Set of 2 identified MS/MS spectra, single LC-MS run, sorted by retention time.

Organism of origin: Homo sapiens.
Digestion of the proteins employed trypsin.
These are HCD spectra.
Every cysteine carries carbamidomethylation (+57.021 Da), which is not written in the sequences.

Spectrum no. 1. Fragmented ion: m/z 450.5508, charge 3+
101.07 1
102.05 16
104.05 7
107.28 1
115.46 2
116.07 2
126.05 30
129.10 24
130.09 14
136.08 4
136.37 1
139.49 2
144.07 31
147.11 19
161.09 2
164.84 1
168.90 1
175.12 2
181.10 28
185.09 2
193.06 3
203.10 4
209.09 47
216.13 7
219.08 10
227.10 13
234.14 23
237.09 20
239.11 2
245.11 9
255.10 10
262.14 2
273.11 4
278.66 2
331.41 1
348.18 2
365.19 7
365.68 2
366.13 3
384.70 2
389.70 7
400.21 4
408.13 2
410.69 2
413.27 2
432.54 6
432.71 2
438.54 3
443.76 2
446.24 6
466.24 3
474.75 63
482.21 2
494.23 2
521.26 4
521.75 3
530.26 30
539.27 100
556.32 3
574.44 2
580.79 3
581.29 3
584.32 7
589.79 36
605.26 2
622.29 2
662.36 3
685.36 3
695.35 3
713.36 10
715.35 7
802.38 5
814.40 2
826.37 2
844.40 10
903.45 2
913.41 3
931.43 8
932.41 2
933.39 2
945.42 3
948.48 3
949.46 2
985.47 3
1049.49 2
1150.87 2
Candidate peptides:
  (+42.01)-ETEGLRQEMSK, 99%
Matched peaks: 101.07 = Q immonium | 102.05 = E immonium | 104.05 = M immonium | 129.10 = y1-H2O | 130.09 = y1-NH3 | 144.07 = a1 | 147.11 = y1 | 216.13 = y2-H2O | 234.14 = y2 | 245.11 = a2 | 255.10 = b2-H2O | 273.11 = b2 | 365.19 = y3 | 389.70 = y6++ | 446.24 = y7++ | 466.24 = y8-NH3++ | 474.75 = y8++ | 494.23 = y4 | 530.26 = y9-H2O++ | 539.27 = y9++ | 580.79 = y10-H2O++ | 581.29 = y10-H2O++ iso1 | 589.79 = y10++ | 605.26 = y5-NH3 | 622.29 = y5 | 948.48 = y8 | 985.47 = b8

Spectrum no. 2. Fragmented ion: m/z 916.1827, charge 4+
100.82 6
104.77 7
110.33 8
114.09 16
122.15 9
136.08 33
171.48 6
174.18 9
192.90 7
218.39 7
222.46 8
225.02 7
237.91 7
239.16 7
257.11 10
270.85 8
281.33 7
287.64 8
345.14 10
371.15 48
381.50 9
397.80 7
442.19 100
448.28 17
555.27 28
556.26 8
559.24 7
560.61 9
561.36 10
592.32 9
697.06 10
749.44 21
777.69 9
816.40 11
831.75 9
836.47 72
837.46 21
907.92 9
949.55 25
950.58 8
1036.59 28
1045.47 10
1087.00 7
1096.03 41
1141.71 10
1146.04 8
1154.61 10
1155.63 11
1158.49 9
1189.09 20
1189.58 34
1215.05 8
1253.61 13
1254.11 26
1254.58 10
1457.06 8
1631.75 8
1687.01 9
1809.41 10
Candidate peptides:
  (+42.01)-VDNALQSGNSQESVTEQDSKDSTYSLSSTLTLSK, 90%
Matched peaks: 114.09 = a1 | 136.08 = Y immonium | 257.11 = b2 | 371.15 = b3 | 442.19 = b4 | 448.28 = y4 | 555.27 = b5 | 561.36 = y5 | 749.44 = y7 | 836.47 = y8 | 949.55 = y9 | 1036.59 = y10 | 1096.03 = y20++ | 1189.09 = y22++ | 1189.58 = y22++ iso1 | 1253.61 = y23++ | 1254.11 = y23++ iso1